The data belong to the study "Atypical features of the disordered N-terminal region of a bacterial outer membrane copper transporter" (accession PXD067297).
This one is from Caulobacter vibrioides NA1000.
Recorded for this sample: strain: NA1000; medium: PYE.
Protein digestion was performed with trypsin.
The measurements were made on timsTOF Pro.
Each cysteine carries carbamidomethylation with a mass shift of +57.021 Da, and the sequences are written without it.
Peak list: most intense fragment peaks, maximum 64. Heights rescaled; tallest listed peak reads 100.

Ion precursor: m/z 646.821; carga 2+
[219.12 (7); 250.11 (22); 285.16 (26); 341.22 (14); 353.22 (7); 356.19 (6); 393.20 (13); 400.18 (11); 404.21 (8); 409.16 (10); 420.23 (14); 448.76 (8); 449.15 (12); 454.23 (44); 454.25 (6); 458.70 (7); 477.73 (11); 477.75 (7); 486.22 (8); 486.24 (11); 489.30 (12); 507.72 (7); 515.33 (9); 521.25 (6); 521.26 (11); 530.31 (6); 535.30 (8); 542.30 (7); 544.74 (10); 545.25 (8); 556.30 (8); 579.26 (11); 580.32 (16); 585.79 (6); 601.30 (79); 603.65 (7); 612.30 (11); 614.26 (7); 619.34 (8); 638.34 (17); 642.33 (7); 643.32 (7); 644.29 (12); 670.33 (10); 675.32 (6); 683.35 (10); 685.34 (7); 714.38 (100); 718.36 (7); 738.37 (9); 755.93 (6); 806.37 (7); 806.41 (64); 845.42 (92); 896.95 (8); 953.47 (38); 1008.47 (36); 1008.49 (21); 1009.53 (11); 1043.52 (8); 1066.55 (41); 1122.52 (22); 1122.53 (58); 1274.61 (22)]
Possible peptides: {"GLNYMLFYSGK": "99%"}
PTMs: none; Calculated mass: 1291.6271 Da; Bond coverage: 6 of 10; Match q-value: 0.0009; Source protein: OmpW family outer membrane cation channel (ompW, A0A0H3C811); Protein positions: 134-144; Taxon: Caulobacter vibrioides; Stretches of unproven order: G1-L2, Y8-K11
Peak assignments: y6 = 714.38 | y7 = 845.42 | y5 = 601.30 | y9 = 1122.53 | y4 = 454.23 | b3 = 285.16 | y8 = 1008.49 | b5 = 579.26 | internal NYM = 409.16 | b6-NH3 = 675.32